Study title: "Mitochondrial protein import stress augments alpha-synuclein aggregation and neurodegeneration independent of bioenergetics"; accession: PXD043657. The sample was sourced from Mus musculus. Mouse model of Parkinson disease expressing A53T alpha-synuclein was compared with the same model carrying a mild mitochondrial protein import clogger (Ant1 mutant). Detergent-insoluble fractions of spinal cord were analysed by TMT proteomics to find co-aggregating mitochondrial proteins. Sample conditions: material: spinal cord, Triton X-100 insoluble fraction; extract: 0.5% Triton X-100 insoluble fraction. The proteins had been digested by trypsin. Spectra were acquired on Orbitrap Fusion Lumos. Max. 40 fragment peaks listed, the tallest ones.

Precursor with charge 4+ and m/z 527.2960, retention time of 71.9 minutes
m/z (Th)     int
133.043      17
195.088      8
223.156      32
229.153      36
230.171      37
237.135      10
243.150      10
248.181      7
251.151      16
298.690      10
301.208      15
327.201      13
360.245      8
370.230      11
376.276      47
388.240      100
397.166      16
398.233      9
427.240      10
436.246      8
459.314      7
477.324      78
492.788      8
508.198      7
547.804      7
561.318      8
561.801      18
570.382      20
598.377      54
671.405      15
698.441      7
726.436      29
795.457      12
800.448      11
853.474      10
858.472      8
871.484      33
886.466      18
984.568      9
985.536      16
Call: (+229.16)-ASPLQC(+57.02)VHIAEGHTK(+229.16)
Assignment confidence: 99%
Other possibilities: nothing close
Modifications: a TMT 6/10/11-plex tag on the N-terminus, carbamidomethylation on C6 and a TMT 6/10/11-plex tag on K15 | Calculated monoisotopic mass: 2105.1457 Da | Share of listed intensity explained: 89% | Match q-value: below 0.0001 | Protein's organism: Mus musculus | Residues the ladder does not order: P3-L4, G12-H13
Peak annotations:
mz,ion
376.276,y_1
477.324,y_2
671.405,y_4
800.448,y_5
871.484,y_6
436.246,y_6++
984.568,y_7
492.788,y_7++
561.318,y_8++
301.208,b_1
388.240,b_2
598.377,b_4
726.436,b_5
886.466,b_6
985.536,b_7
561.801,b_8++
459.314,y_2-H2O
298.690,y_3-H2O++
327.201,y_4-H2O++
853.474,y_6-H2O
427.240,y_6-H2O++
370.230,b_2-H2O
360.245,a_2
570.382,a_4
698.441,a_5
858.472,a_6
195.088,int. GH
223.156,int. HI-CO
237.135,int. VH
251.151,int. HI
397.166,int. C(+57.02)VH
133.043,Imm-C(cam)
230.171,whole tag